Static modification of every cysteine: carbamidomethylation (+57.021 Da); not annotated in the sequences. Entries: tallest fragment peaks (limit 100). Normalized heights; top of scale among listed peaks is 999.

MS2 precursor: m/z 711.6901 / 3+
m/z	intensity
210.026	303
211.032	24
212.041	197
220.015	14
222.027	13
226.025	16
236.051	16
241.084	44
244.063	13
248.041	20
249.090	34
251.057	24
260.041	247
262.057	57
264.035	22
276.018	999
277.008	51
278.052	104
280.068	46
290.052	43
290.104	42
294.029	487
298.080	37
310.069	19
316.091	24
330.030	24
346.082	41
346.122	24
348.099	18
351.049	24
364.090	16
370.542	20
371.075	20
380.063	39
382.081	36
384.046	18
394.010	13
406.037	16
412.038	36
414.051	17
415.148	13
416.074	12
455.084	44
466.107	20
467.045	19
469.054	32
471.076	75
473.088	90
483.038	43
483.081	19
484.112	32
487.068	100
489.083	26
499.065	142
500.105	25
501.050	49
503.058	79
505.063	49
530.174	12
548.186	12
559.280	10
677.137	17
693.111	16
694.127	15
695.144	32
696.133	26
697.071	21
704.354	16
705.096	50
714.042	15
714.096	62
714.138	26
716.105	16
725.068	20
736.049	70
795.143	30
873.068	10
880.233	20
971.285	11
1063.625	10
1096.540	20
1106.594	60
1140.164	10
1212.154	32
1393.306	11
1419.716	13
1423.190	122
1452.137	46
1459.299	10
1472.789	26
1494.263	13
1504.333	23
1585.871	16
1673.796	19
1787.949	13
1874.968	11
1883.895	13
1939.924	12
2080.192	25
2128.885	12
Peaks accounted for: 241.084: b2-H2O, 346.122: b3, 415.148: b4-H2O, 530.174: b5-H2O, 548.186: b5, 1472.789: y13, 1585.871: y14, 1787.949: y16, 1874.968: y17
Peptide matches:
1) [Acetyl]-SESSDISAM[Oxidation]QPVNPKPFLK, probability 60%
Measured neutral mass: 2132.048 Da

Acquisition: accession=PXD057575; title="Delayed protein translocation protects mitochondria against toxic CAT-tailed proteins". The origin of the sample is Saccharomyces cerevisiae. Recorded for this sample: material: cells; treatment: GFP-Trap pull-down of NS-mtGFP; medium: SLac-Ura with 0.5% galactose; time: 20 h growth; extract: on-bead tryptic digest. enzyme=trypsin. Data were collected on impact II. Fragments with a clear isotope pattern were recalculated as singly charged ions.